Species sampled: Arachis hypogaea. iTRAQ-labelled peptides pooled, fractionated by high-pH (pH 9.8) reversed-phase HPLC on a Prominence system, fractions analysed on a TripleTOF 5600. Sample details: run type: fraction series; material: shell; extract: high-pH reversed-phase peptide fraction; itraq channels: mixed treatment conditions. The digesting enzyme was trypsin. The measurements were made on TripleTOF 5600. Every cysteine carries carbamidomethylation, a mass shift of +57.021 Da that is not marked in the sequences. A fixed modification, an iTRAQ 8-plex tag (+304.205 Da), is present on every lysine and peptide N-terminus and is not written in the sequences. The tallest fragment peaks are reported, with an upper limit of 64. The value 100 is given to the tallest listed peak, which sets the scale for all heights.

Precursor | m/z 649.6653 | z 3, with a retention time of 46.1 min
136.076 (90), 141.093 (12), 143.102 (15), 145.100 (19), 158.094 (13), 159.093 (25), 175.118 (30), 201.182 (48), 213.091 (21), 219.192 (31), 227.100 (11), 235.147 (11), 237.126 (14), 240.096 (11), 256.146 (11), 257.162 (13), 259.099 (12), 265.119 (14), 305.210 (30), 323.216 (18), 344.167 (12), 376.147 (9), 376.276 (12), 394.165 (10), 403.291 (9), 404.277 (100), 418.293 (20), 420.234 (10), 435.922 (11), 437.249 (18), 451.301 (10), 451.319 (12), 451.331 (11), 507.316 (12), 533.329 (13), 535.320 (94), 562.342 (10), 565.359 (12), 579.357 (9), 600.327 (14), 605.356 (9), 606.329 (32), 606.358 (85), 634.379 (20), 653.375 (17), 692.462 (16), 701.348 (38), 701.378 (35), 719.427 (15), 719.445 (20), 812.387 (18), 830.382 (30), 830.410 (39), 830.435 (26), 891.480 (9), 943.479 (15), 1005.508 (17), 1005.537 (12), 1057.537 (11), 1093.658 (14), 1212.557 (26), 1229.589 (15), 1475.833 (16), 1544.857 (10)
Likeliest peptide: VM(+15.99)AIGDN(-17.03)IETYYVR
Reliability: about even, 55%
Precursor neutral mass: 1945.974 Da
Peak annotations: 175.118 [y1 +R], 437.249 [y3 +YV], 701.348 [y5 +TY], 830.410 [y6 +E], 943.479 [y7 +I], 1212.557 [y10 +GDN(-17.03)], 404.277 [b1 +V], 158.094 [y1-NH3], 257.162 [y2-NH3], 812.387 [y6-H2O], 1229.589 [b9-NH3], 136.076 [Y immonium], 305.210 [tag ion]